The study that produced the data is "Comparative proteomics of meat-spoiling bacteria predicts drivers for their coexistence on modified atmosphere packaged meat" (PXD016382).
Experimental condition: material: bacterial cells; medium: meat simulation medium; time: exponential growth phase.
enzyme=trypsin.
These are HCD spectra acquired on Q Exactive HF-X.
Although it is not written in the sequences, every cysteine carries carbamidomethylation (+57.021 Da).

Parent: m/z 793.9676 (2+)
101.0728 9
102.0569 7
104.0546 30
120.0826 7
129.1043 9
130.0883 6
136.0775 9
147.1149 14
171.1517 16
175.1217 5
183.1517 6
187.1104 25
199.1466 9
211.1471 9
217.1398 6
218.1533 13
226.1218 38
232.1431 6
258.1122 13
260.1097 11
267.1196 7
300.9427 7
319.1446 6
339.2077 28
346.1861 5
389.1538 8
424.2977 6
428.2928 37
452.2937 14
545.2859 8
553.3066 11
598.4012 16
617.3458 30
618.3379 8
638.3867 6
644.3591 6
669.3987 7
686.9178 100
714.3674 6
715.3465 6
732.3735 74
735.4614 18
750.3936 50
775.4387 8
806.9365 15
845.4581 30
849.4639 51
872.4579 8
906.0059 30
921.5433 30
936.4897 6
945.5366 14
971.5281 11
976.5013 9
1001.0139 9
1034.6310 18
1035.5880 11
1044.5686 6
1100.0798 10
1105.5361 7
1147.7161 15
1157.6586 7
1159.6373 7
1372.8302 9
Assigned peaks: 147.11 = y1 | 218.15 = y2 | 428.29 = y4 | 598.40 = y6 | 735.46 = y7 | 921.54 = y8 | 1034.63 = y9 | 1147.72 = y10 | 638.39 = y11++ | 1372.83 = y12 | 686.92 = y12++ | 553.31 = b5 | 1159.64 = b10 | 129.10 = y1-H2O | 130.09 = y1-NH3 | 971.53 = b8-H2O | 187.11 = a2 | 339.21 = PQL internal | 452.29 = PQLI internal | 775.44 = PQLIWH internal | 101.07 = imm Q
Sequences that fit:
1. DVPQLIWHGLPLAK 99%
Molecular formula: C76H119N19O18; Precursor error: +14.2 ppm; Explained intensity: 39%; Bonds covered: 10 of 13; Organism: Brochothrix thermosphacta; Precursor neutral mass: 1585.921 Da
Probably co-isolated: VVPIVHNRPIEDVNDIMQEMIDGTINGR (4+), giving 175.12 = y1 | 199.15 = b2 | 232.14 = y2 | 346.19 = y3 | 617.35 = y6 | 732.37 = y7 | 845.46 = y8 | 976.50 = y9